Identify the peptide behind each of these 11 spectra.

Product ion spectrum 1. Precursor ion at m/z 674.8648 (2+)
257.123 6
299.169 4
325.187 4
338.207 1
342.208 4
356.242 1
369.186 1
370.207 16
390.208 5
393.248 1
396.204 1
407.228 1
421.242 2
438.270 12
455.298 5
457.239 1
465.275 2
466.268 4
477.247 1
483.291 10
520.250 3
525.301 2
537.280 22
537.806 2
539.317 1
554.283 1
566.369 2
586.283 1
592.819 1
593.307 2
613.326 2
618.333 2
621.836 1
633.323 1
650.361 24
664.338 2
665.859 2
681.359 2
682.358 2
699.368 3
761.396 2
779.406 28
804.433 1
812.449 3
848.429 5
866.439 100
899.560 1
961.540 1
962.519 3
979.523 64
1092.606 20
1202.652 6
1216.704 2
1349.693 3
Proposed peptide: AGQLLSELFTNR (probable, 95%)
PTMs: none; Theoretical neutral mass: 1347.7147 Da; Cleavages seen: 7 of 11; Order taken from the database: A1-Q3, T10-R12
Labelled peaks: y7 at 866.439, y8 at 979.523, y6 at 779.406, y5 at 650.361, y4 at 537.280, y9 at 1092.606, b4 at 370.207, b5 at 483.291, b3 at 257.123, y10-H2O at 1202.652, y7-H2O at 848.429, y3 at 390.208, a5 at 455.298, b5-NH3 at 466.268, int(GQL) at 299.169, y4-NH3 at 520.250, b7 at 699.368, b8 at 812.449, precursor-H2O++ at 665.859, b5-H2O at 465.275, b7-H2O at 681.359, y6-H2O at 761.396, y9-H2O++ at 537.806

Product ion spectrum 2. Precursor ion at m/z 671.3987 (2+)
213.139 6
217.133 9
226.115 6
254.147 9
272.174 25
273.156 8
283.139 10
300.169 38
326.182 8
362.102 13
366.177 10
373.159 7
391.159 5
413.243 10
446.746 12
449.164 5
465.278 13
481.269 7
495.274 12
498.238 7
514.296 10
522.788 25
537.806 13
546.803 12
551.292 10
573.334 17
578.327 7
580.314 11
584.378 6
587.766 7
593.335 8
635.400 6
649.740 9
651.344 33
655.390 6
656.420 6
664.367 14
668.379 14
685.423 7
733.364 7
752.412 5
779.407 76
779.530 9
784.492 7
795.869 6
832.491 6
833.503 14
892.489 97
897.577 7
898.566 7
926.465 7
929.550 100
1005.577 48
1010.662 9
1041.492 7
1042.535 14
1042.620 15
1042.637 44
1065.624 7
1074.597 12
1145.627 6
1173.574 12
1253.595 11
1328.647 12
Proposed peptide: WILPFSPIIQK (probable, 90%)
PTMs: none; Theoretical neutral mass: 1340.7856 Da; Cleavages seen: 4 of 10; Source protein: Baculoviral IAP repeat-containing protein 1 (NAIP, Q13075); Organism: Homo sapiens; Order taken from the database: W1-I2, S6-K11
Labelled peaks: y8 at 929.550, y9 at 1042.637, b2 at 300.169, a2 at 272.174, y8++ at 465.278, y6 at 685.423, y7 at 832.491

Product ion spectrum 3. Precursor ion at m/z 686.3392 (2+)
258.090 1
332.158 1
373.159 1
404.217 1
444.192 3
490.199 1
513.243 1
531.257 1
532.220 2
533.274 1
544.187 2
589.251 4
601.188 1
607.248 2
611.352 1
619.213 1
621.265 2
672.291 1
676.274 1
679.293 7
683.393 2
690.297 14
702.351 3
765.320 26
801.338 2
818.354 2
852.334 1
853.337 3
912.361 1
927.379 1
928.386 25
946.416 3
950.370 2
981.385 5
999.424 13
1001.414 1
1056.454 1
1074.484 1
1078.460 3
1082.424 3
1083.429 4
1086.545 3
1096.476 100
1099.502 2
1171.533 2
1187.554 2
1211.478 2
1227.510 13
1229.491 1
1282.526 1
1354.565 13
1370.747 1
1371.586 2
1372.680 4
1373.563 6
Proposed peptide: ALLQQQPEDDSK (probable, 90%)
PTMs: none; Theoretical neutral mass: 1370.6678 Da; Cleavages seen: 5 of 11; Source protein: Signal recognition particle subunit SRP68 (SRP68, Q9UHB9); Organism: Homo sapiens; Order taken from the database: A1-L2, P7-K12
Labelled peaks: y6 at 690.297, y8 at 946.416, y7-NH3 at 801.338, y10 at 1187.554, y7 at 818.354, y9-H2O at 1056.454, y9 at 1074.484, y6-H2O at 672.291

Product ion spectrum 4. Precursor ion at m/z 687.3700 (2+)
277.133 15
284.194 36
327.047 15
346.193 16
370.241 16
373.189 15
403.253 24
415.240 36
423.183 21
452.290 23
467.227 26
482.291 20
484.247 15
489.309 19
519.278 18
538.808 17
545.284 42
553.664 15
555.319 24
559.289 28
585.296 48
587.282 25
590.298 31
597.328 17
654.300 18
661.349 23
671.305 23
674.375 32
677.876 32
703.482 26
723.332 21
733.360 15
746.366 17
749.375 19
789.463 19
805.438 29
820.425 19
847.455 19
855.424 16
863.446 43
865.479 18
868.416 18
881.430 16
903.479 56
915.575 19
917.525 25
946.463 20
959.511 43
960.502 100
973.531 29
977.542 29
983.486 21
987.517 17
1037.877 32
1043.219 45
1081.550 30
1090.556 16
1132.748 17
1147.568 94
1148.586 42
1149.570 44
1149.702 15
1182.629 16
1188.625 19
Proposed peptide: LLGMGDIEGLIDK (probable, 90%)
PTMs: none; Theoretical neutral mass: 1372.7272 Da; Cleavages seen: 5 of 12; Source protein: Signal recognition particle subunit SRP54 (SRP54, P61011); Organism: Homo sapiens; Order taken from the database: G5-D6, E8-K13
Labelled peaks: y11 at 1147.568, y9 at 959.511, b3 at 284.194, b4 at 415.240, y6 at 674.375, a6 at 559.289, b6 at 587.282, b9-H2O at 868.416, y10 at 1090.556

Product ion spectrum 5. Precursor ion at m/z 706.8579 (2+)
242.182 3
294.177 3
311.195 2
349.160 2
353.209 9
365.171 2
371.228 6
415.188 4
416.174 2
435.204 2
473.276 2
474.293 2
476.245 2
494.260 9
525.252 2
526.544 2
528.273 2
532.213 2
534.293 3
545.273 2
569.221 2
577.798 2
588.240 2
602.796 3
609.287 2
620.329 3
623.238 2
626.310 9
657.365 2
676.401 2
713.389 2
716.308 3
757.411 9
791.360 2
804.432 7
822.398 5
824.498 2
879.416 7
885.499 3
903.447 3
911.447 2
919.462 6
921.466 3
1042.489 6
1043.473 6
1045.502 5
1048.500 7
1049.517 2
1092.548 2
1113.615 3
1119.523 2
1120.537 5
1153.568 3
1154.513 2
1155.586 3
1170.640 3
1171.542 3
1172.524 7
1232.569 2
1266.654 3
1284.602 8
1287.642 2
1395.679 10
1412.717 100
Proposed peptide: KLEYGNVDEAFK (secure, 99%)
PTMs: none; Theoretical neutral mass: 1411.6983 Da; Cleavages seen: 9 of 11; Source protein: Aldehyde oxidase (AOX1, Q06278); Organism: Homo sapiens; Order taken from the database: N6-V7, F11-K12
Labelled peaks: y4 at 494.260, y11 at 1284.602, y8 at 879.416, b7 at 804.432, b9 at 1048.500, y9 at 1042.489, b3 at 371.228, b8 at 919.462, y7 at 822.398, y2 at 294.177, b2 at 242.182, b4 at 534.293, y10 at 1171.542, y5 at 609.287, b10 at 1119.523, y4-H2O at 476.245, y10-NH3 at 1154.513

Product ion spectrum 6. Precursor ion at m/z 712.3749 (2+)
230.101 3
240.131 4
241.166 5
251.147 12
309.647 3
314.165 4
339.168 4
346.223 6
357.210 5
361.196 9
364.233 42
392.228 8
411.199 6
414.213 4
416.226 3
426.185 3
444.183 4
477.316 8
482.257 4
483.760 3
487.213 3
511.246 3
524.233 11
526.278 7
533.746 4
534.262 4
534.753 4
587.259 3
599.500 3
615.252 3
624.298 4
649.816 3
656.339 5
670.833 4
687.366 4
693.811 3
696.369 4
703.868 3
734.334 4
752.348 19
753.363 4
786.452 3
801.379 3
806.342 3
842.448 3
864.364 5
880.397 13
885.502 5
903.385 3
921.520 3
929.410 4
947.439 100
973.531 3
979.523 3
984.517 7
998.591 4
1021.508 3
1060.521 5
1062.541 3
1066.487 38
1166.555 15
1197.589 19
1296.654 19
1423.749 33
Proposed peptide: ILHLPTSWDWR (probable, 90%)
PTMs: none; Theoretical neutral mass: 1422.7408 Da; Cleavages seen: 4 of 10; Source protein: Dipeptidyl peptidase 1 (CTSC, P53634); Organism: Homo sapiens; Order taken from the database: P5-D9, W10-R11
Labelled peaks: y7 at 947.439, b3 at 364.233, precursor at 1423.749, y9 at 1197.589, y2 at 361.196, b4 at 477.316, b3-H2O at 346.223, y8 at 1060.521, y7-H2O at 929.410, precursor-NH3++ at 703.868

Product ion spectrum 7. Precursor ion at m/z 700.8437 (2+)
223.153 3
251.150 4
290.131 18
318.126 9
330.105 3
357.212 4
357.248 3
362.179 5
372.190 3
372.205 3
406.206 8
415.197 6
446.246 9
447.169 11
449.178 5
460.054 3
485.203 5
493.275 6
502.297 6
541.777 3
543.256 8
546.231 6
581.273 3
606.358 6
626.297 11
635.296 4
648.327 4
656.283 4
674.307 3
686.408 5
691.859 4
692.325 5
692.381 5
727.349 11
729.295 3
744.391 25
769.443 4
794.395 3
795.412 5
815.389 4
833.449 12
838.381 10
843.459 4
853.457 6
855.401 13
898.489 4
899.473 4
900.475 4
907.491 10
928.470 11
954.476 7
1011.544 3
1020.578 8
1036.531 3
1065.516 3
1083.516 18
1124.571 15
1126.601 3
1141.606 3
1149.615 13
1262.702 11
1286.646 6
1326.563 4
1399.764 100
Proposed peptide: FEYQM[Oxidation]SLEPIK (probable, 90%)
PTMs: oxidation on M5; Theoretical neutral mass: 1399.6694 Da; Cleavages seen: 4 of 10; Source protein: Integrin alpha-1 (ITGA1, P56199); Organism: Homo sapiens; Order taken from the database: F1-E2, Y3-Q4, S6-E8, P9-K11
Labelled peaks: y9 at 1124.571, y7 at 833.449, precursor-NH3++ at 692.325, y6 at 686.408, y7-CH4SO at 769.443, y3 at 357.248

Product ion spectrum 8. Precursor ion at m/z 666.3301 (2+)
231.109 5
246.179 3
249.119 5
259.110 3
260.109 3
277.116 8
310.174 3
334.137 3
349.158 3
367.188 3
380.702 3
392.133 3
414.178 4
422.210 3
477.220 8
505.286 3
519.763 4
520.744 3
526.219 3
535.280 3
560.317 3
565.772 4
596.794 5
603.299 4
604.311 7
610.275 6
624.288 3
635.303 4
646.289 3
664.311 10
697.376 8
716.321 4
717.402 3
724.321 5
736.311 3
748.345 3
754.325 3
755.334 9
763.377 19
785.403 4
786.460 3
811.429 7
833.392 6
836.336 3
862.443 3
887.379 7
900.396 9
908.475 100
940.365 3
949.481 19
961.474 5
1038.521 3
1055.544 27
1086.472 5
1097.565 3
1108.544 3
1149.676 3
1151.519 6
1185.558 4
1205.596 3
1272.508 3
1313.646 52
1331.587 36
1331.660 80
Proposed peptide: EFFPNHQWVK (secure, 99%)
PTMs: none; Theoretical neutral mass: 1330.6459 Da; Cleavages seen: 8 of 9; Source protein: Tyrosine-protein phosphatase non-receptor type 1 (PTPN1, P18031); Organism: Homo sapiens; Order taken from the database: E1-F2
Labelled peaks: y7 at 908.475, y8 at 1055.544, b7 at 900.396, b2 at 277.116, y5 at 697.376, int(PNHQ) at 477.220, y6 at 811.429, a2 at 249.119, b8 at 1086.472, y8-NH3++ at 519.763, b9 at 1185.558, y4 at 560.317, y2 at 246.179, b6-H2O at 754.325, int(PNH) at 349.158, y8-NH3 at 1038.521, b2-H2O at 259.110

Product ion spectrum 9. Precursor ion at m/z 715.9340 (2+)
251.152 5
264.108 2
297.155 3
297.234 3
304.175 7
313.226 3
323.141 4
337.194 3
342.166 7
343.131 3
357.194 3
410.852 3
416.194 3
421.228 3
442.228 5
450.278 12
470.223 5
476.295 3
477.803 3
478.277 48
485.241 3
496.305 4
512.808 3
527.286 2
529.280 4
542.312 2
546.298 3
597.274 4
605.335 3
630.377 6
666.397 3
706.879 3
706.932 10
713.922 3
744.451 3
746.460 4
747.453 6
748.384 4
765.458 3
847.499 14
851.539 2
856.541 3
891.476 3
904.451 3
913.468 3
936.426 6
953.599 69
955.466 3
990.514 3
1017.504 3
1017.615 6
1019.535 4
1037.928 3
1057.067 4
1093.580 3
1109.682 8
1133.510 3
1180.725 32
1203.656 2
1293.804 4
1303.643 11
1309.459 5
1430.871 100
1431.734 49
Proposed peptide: HLAGVPLIGWVLR (secure, 99%)
PTMs: none; Theoretical neutral mass: 1429.8558 Da; Cleavages seen: 6 of 12; Source protein: N-acylneuraminate cytidylyltransferase (CMAS, Q8NFW8); Organism: Homo sapiens; Order taken from the database: G4-V5, G9-R13
Labelled peaks: precursor at 1430.871, y8 at 953.599, b5 at 478.277, y11 at 1180.725, precursor-H2O++ at 706.932, y10 at 1109.682, b3-H2O at 304.175, y5 at 630.377, b2 at 251.152, y12 at 1293.804, int(PLIGWV) at 666.397, y7 at 856.541, int(IGW) at 357.194

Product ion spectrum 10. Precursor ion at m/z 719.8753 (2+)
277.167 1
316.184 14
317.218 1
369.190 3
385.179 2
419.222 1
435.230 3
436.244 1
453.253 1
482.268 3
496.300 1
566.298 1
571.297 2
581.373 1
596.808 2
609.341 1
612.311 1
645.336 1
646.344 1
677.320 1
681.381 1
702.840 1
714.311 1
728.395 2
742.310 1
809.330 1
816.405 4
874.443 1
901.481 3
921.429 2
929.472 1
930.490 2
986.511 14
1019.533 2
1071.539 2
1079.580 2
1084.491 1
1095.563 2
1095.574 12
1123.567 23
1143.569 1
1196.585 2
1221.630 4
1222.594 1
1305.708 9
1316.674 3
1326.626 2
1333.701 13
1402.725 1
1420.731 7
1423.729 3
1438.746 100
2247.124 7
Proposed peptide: RPDLYGNLGHPLS (secure, 99%)
PTMs: none; Theoretical neutral mass: 1437.7365 Da; Cleavages seen: 8 of 12; Source protein: Deaminated glutathione amidase (NIT1, Q86X76); Organism: Homo sapiens; Order taken from the database: R1-D3, G6-N7, P11-L12
Labelled peaks: precursor at 1438.746, b10 at 1123.567, y3 at 316.184, b9 at 986.511, b12 at 1333.701, a10 at 1095.574, a12 at 1305.708, b7 at 816.405, b3 at 369.190, y4-H2O at 435.230, b12-NH3 at 1316.674, b4 at 482.268, y4 at 453.253, b8 at 929.472, b5 at 645.336

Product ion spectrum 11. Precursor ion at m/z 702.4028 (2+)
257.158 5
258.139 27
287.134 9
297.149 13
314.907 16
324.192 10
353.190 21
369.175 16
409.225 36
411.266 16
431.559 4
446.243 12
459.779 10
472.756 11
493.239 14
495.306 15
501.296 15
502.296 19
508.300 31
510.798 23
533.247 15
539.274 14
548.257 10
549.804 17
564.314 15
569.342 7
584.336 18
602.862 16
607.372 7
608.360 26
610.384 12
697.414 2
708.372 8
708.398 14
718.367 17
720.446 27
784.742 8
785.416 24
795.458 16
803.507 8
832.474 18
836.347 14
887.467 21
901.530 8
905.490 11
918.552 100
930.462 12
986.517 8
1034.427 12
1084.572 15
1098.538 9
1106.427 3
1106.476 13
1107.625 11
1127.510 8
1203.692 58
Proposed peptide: TVPSTPTLVVPHR (secure, 99%)
PTMs: none; Theoretical neutral mass: 1402.7932 Da; Cleavages seen: 6 of 12; Source protein: Nucleoprotein TPR (TPR, P12270); Organism: Homo sapiens; Order taken from the database: T1-V2, P3-T5, P6-T7, P11-R13
Labelled peaks: y8 at 918.552, y11 at 1203.692, y3 at 409.225, y4 at 508.300, y6 at 720.446, y9-H2O++ at 501.296, y8++ at 459.779, y8-NH3 at 901.530, y5 at 607.372

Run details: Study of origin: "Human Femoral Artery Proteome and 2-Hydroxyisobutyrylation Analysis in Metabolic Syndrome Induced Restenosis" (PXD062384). The origin of the sample is Homo sapiens. Peptides were produced with trypsin as the protease. The peptides were measured on timsTOF Pro. Charge deconvolution was applied to those fragments whose charge was readable.